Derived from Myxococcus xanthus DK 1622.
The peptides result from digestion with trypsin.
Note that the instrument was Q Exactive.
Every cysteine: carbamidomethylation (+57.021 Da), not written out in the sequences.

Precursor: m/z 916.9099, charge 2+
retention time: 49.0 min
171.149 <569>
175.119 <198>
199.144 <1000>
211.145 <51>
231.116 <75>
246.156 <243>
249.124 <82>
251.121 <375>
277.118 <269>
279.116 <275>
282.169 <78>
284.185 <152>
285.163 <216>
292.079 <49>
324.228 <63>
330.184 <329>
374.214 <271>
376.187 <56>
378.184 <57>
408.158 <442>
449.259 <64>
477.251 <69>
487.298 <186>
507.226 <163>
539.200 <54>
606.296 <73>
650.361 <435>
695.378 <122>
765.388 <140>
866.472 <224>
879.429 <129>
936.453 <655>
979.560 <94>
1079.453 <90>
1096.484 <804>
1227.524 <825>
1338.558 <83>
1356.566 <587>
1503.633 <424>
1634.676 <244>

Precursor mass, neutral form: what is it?
1831.805 Da, calculated as (m/z − 1.00728) × 2.

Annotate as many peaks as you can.
171.15 is a2, 175.12 is y1, 199.14 is b2, 231.12 is internal VM, 246.16 is y2, 249.12 is internal FE-CO, 251.12 is internal MF-CO, 277.12 is internal FE, 279.12 is internal MF, 292.08 is internal MC, 330.18 is b3, 374.21 is y3, 378.18 is internal VMF, 408.16 is internal MFE, 449.26 is a4, 477.25 is b4, 487.30 is y4, 507.23 is internal VMFE, 539.20 is internal MFEM, 606.30 is b5, 650.36 is y5, 765.39 is y6, 879.43 is y7, 936.45 is y8, 1079.45 is y9-NH3, 1096.48 is y9, 1227.52 is y10, 1338.56 is y11-H2O, 1356.57 is y11, 1503.63 is y12, 1634.68 is y13

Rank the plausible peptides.
#1 VVMFEMCGNDYLQAR: 99%

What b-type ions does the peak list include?
b2, b3, b4 and b5.

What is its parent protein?
SGNH/GDSL hydrolase family protein (MXAN_0133, Q1DG08), residues 122 to 136.

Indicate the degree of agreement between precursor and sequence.
Compared with the calculated m/z (916.9101), the error amounts to -0.2 ppm.